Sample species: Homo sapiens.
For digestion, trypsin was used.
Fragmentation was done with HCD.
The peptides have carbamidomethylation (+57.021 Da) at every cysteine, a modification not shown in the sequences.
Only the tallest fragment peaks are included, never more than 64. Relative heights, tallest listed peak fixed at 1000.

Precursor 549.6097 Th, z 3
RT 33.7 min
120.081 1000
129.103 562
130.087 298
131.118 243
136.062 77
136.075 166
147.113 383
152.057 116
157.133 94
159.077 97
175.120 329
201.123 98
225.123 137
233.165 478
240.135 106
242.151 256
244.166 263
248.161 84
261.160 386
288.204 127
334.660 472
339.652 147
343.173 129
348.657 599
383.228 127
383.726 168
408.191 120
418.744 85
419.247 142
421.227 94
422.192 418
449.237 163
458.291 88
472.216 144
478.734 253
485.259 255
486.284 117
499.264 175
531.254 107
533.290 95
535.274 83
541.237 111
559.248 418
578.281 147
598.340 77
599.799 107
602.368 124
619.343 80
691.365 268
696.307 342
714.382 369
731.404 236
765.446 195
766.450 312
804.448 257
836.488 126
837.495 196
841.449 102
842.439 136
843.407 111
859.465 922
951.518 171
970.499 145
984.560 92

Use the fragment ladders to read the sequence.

Precursor m/z 549.6097, charge 3+, neutral mass 1645.807 Da.

The y series is read from the C-terminus and starts from water plus a proton (19.018):
y1 147.113: +128.095 = K
y2 248.161: +101.048 = T
y4 449.237: +201.076 = tentatively N + S, order unknown
y5 578.281: +129.044 = E
y6 691.365: +113.084 = L/I
y7 804.448: +113.083 = L/I
y8 951.518: +147.070 = F
How far from the last y ion to MH+? 695.30 = a stretch that the mass alone does not identify

b ladder, read from the N-terminal end, beginning with a proton (1.007):
b ion 343.173: +342.166 = tentatively R + W, order unknown
b ion 472.216: +129.043 = E
b ion 559.248: +87.032 = S
b ion 696.307: +137.059 = H

Combined: {342.166}ESHFLLE{201.076}TK. These steps give only the mass of each gap. Any L could be I.

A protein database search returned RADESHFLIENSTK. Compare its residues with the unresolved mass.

The gap of 342.166 is RAD, calculated 342.165.
The gap of 201.076 is NS, calculated 201.075.
Peptide mass: 1645.806 Da (calculated).

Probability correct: 99%
Peak identities:
147.113,y1
248.161,y2
449.237,y4
225.123,y4 2+
578.281,y5
691.365,y6
804.448,y7
951.518,y8
343.173,b3
472.216,b4
559.248,b5
696.307,b6
348.657,b6 2+
422.192,b7 2+
478.734,b8 2+
535.274,b9 2+
599.799,b10 2+
129.103,y1-H2O
130.087,y1-NH3
541.237,b5-H2O
339.652,b6-H2O 2+
531.254,a5
120.081,immonium F